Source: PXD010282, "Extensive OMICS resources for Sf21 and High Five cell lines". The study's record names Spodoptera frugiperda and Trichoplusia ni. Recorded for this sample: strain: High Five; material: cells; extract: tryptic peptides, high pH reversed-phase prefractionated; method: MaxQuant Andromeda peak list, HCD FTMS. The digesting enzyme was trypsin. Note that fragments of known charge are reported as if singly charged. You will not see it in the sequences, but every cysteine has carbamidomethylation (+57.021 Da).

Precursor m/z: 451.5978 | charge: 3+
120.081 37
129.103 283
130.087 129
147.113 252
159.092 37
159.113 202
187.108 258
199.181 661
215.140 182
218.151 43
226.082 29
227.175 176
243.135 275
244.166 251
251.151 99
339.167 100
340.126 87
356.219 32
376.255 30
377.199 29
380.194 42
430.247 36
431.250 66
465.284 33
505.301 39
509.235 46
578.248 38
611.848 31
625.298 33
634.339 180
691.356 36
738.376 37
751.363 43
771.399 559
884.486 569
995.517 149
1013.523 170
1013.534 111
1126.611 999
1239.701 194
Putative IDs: {"LILELHEETKK": 0.99}
Mods: none
Protein match: Dysbindin domain-containing protein 1 (LOC113494257, A0A7E5VJ46)
Species: Trichoplusia ni
Observed mass: 1351.772 Da
Fragment annotation: y1-H2O at 129.103, y1-NH3 at 130.087, y1 at 147.113, a2 at 199.181, internal LE-CO at 215.140, b2 at 227.175, internal LE at 243.135, internal LH at 251.151, internal ILE at 356.219, y3 at 376.255, y6-H2O 2+ at 377.199, internal ELH at 380.194, y4 at 505.301, internal ELHE at 509.235, y10-NH3 2+ at 611.848, y5 at 634.339, y6 at 771.399, y7 at 884.486, y8-H2O at 995.517, y8 at 1013.523, y9 at 1126.611, y10 at 1239.701